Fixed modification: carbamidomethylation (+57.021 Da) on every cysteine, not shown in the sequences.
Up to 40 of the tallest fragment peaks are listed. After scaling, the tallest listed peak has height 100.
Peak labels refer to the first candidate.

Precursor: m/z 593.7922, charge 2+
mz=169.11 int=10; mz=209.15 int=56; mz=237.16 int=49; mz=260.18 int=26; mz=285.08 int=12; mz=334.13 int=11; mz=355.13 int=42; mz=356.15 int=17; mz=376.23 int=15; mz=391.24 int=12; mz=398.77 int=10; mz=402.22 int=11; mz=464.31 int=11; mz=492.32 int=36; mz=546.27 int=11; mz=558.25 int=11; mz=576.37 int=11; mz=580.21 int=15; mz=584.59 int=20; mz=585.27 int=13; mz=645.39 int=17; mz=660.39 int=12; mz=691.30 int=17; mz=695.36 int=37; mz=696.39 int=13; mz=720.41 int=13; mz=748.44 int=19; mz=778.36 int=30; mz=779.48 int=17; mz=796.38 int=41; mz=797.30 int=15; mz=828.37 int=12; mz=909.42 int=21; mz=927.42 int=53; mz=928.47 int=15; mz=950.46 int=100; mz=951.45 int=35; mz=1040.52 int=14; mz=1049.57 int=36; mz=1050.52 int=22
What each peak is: a2 at 209.15, b2 at 237.16, y2 at 260.18, b3-H2O at 334.13, y3 at 391.24, b7^2+ at 398.77, b8^2+ at 464.31, y4 at 492.32, b5 at 580.21, b6 at 695.36, b6 isotope at 696.39, y6 at 720.41, b7-H2O at 778.36, b7-H2O isotope at 779.48, b7 at 796.38, b7 isotope at 797.30, b8-H2O at 909.42, b8 at 927.42, b8 isotope at 928.47, y8 at 950.46, y8 isotope at 951.45, b9 at 1040.52, y9 at 1049.57, y9 isotope at 1050.52
Leading candidate: HVDDLDTMIK, probability 0.99
Mods: none | Molecular formula: C50H83N13O18S | Theoretical neutral mass: 1185.5700 Da | Precursor mass error: -0.1 ppm | Bond coverage: 8 of 9 | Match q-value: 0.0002

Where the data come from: Sample details: organism: enrichment culture (Acetobacterium wieringae and Comamonas sp.); material: cells; medium: H2/bicarbonate minimal medium; treatment: isoprene; time: 10 days. Protein digestion was performed with trypsin. Run on Orbitrap Fusion Lumos, fragmented with HCD. Fragment tolerance: 0.5 m/z.